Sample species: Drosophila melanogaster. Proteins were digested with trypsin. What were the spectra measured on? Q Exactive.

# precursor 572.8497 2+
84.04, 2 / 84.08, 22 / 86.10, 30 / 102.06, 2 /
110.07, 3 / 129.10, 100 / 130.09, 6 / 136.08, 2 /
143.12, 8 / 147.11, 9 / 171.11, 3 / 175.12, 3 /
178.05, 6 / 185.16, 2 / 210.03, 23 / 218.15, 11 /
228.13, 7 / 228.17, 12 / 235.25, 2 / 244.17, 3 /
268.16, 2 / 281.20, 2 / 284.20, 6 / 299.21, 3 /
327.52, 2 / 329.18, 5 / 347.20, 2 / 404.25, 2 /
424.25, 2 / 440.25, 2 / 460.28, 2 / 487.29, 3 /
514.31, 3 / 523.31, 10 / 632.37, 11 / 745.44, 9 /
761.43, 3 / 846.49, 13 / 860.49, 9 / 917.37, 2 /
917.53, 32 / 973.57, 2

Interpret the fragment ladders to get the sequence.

A precursor at m/z 572.8497 with charge 2+ means a neutral mass of 1143.685 Da.

Starting from water plus a proton (19.018), the y series reads from the C-terminus:
y1 147.11: +128.09 = K
y2 218.15: +71.04 = A
y3 347.20: +129.05 = E
y4 460.28: +113.08 = L/I
y6 632.37: +172.09 = maybe A + T; order not shown
y7 745.44: +113.07 = L/I
y8 846.49: +101.05 = T
y9 917.53: +71.04 = A
Final y -> MH+: 227.16 = maybe K + V; order not shown

b series from the N-terminal end, starting value H+ (1.007):
b2 228.17: +227.16 = maybe K + V; order not shown
b3 299.21: +71.04 = A

From these steps alone: [gap 227.16]ATL[gap 172.09]LEAK. L is written for L/I.

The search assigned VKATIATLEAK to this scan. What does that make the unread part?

227.16 Da is VK, whose residues add up to 227.163.
172.09 Da is AT, whose residues add up to 172.085.
The whole peptide comes to 1143.686 Da, against 1143.685 measured.

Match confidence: confident, 99%
Peak assignments: 147.11 (y1), 218.15 (y2), 347.20 (y3), 460.28 (y4), 632.37 (y6), 745.44 (y7), 846.49 (y8), 917.53 (y9), 523.31 (y10^2), 228.17 (b2), 299.21 (b3), 129.10 (y1-H2O), 130.09 (y1-NH3), 329.18 (y3-H2O), 514.31 (y10-H2O^2), 281.20 (b3-H2O), 84.04 (Imm-E-H2O), 84.08 (Imm-K-NH3), 86.10 (Imm-L/I), 102.06 (Imm-E)